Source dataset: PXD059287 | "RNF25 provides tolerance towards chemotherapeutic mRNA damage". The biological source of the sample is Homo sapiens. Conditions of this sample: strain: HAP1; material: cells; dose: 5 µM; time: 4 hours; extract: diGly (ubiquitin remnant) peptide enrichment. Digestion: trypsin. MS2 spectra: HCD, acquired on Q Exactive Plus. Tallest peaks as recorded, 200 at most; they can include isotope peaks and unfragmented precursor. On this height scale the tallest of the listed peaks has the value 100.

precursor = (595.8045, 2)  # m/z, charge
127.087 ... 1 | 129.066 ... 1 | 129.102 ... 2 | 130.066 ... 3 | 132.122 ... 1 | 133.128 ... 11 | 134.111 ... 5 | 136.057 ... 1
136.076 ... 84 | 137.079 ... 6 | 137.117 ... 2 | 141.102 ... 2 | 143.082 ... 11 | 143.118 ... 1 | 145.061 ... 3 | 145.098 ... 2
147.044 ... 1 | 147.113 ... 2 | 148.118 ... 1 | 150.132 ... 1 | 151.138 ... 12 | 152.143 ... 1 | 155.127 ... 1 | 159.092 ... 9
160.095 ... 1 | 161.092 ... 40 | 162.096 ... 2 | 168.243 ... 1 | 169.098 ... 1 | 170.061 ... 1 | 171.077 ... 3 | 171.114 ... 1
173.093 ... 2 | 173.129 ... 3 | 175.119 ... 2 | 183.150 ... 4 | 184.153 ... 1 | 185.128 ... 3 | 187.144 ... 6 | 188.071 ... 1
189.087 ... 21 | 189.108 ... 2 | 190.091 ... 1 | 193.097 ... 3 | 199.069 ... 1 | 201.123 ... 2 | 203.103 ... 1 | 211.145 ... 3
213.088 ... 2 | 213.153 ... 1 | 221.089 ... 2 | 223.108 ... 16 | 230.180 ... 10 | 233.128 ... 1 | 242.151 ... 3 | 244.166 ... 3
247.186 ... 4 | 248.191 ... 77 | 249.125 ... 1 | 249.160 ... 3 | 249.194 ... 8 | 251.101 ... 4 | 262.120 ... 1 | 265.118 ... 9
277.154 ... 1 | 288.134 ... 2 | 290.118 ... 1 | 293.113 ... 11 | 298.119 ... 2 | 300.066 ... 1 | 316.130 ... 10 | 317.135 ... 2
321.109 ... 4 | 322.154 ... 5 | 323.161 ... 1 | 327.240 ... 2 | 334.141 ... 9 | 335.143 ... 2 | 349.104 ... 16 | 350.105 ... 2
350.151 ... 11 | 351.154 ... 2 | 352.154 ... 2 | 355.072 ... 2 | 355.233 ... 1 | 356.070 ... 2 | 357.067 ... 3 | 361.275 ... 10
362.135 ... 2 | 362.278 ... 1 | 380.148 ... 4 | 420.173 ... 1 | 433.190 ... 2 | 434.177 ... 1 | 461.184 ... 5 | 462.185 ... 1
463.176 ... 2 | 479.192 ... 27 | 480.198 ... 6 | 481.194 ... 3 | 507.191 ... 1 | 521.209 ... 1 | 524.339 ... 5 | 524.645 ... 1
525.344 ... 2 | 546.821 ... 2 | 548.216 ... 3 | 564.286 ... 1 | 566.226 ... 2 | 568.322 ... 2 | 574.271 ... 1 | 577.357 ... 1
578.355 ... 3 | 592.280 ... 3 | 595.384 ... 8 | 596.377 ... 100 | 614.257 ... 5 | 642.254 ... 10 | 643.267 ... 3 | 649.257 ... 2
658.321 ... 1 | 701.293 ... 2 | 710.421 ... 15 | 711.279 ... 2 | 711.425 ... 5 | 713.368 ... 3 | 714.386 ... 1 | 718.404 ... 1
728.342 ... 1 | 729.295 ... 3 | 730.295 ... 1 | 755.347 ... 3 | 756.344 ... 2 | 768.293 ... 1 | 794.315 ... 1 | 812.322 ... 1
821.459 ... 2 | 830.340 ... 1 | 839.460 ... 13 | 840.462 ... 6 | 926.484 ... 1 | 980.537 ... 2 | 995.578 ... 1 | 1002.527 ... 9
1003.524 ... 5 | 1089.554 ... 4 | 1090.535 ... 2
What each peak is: y1 +K(+4) at 151.138 | y2 +P at 248.191 | y3 +I at 361.275 | y4 +Y at 524.339 | y5 +W at 710.421 | y6 +E at 839.460 | y7 +Y at 1002.527 | y8 +S at 1089.554 | b2 +TS at 189.087 | b4 +YE at 481.194 | b6 +WY at 830.340 | y1-H2O at 133.128 | y1-NH3 at 134.111 | y2-H2O at 230.180 | y6-H2O at 821.459 | b2-H2O at 171.077 | b3-H2O at 334.141 | b5-H2O at 649.257 | b6-H2O at 812.322 | a2 at 161.092 | internal IP-CO at 183.150 | internal IP at 211.145 | internal SY-CO at 223.108 | internal YI-CO at 249.160 | internal SY at 251.101 | internal YE-CO at 265.118 | internal YI at 277.154 | internal EW-CO at 288.134 | internal YE at 293.113 | internal EW-H2O at 298.119 | internal EW at 316.130 | internal WY-CO at 322.154 | internal WY at 350.151 | internal SYE-H2O at 362.135 | internal SYE at 380.148 | internal YEW-H2O at 461.184 | internal YEW at 479.192 | internal SYEW at 566.226 | internal EWYI at 592.280 | internal YEWY at 642.254 | immonium Y at 136.076 | immonium W at 159.092 | immonium Y 13C at 137.079 | y1 13C at 152.143 | immonium W 13C at 160.095 | a2 13C at 162.096 | internal IP-CO 13C at 184.153 | b2 13C at 190.091 | y2 13C at 249.194 | internal EW 13C at 317.135 | internal WY-CO 13C at 323.161 | b3-H2O 13C at 335.143 | internal WY 13C at 351.154 | y3 13C at 362.278 | internal YEW-H2O 13C at 462.185 | internal YEW 13C at 480.198 | y4 13C at 525.344 | y5 13C at 711.425 | y6 13C at 840.462 | y7 13C at 1003.524
Suggested sequence: TSYEWYIPK(+4)
Assignment confidence: 0.99
Precursor error: -1.1 ppm
Explained intensity: 65%
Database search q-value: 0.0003
Taxon: Homo sapiens
Observed mass: 1189.594 Da
Stretches of unproven order: none